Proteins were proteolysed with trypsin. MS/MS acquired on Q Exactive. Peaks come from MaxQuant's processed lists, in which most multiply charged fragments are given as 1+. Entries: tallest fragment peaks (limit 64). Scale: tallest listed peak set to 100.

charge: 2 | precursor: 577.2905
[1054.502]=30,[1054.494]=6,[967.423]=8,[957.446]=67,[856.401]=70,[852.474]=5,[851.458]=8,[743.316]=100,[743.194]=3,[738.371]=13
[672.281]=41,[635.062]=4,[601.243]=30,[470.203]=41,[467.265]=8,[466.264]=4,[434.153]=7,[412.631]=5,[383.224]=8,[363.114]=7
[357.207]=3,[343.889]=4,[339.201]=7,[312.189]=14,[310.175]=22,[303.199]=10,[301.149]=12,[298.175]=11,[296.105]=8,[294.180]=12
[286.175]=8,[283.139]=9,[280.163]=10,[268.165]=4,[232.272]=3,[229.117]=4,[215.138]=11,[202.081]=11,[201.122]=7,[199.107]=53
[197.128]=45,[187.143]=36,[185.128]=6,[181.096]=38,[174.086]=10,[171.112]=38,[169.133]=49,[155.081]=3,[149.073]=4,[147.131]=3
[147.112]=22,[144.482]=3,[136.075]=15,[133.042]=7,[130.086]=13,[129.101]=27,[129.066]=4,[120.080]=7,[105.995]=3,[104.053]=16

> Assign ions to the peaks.
y1 (147.112) | y2 (310.175) | y3 (470.203) | y4 (601.243) | y5 (672.281) | y6 (743.316) | y7 (856.401) | y8 (957.446) | y9 (1054.502) | b2 (197.128) | b3 (298.175) | y1-H2O (129.101) | y1-NH3 (130.086) | b3-H2O (280.163) | a2 (169.133) | int PT-CO (171.112) | int PT-H2O (181.096) | int IA (185.128) | int TI-CO (187.143) | int PT (199.107) | int TI (215.138) | int TIA-H2O (268.165) | int TIA (286.175) | int PTI-H2O (294.180) | int PTI (312.189) | int AMC[Carbamidomethyl] (363.114) | int PTIA (383.224) | int AAMC[Carbamidomethyl] (434.153) | immonium M (104.053) | immonium C(cam) (133.042) | immonium Y (136.075)

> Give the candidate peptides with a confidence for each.
VPTIAAMC[Carbamidomethyl]YK
Probability: 0.99

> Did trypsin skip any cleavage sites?
No missed sites.

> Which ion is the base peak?
m/z 743.316 is identified as y6, representing the last 6 residues (AAMCYK), charge 1+.

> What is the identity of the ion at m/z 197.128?
The signal at m/z 197.128 corresponds to b2, namely the first 2 residues (VP), charge 1+.